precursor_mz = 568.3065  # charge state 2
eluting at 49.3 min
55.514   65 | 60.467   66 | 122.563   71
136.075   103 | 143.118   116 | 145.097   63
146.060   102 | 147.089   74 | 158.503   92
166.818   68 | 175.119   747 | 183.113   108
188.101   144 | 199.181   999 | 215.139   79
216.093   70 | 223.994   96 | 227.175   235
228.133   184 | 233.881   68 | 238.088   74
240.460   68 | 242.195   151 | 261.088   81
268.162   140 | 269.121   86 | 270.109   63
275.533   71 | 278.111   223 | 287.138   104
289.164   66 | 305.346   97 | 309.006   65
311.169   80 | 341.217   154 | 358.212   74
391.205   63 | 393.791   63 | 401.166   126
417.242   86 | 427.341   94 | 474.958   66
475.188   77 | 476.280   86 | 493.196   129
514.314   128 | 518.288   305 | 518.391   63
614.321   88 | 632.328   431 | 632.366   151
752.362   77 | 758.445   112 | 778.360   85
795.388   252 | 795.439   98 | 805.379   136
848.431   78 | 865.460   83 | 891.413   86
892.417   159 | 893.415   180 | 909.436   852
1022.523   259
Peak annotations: 199.181 is a2, 909.436 is y7, 175.119 is y1, 632.328 is y5, 518.288 is y4, 1022.523 is y8, 795.388 is y6, 227.175 is b2, 278.111 is internal NY, 228.133 is internal LN, 893.415 is y7-NH3 M+1, 892.417 is y7-NH3, 341.217 is b3, 287.138 is y2-NH3, 136.075 is imm. Y, 614.321 is y5-H2O, 417.242 is y3, 891.413 is y7-H2O, 778.360 is y6-NH3, 215.139 is internal TL
First choice: LLNYNTLER (prob. 0.99)
Chemical formula: C50H82N14O16
Calculated mass: 1134.6033 Da
Share of listed intensity explained: 59%
Bond coverage: 7 of 8
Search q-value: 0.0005
Protein match: DNA-directed RNA polymerases I, II, and III subunit RPABC5 (CHLRE_13g571650v5, A8HSJ0)
Position in protein: 59-67
Taxon: Chlamydomonas reinhardtii
Precursor neutral mass: 1134.598 Da
Residues the ladder does not order: L7-E8

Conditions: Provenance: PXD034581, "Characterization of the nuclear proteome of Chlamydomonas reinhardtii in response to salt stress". The sample under study is from Chlamydomonas reinhardtii. The sample: strain: CC-503 cw92 mt+; material: cells; extract: nuclear proteins; medium: TAP medium; time: 24 h. Proteins were cut into peptides with trypsin. Spectra were acquired on maXis.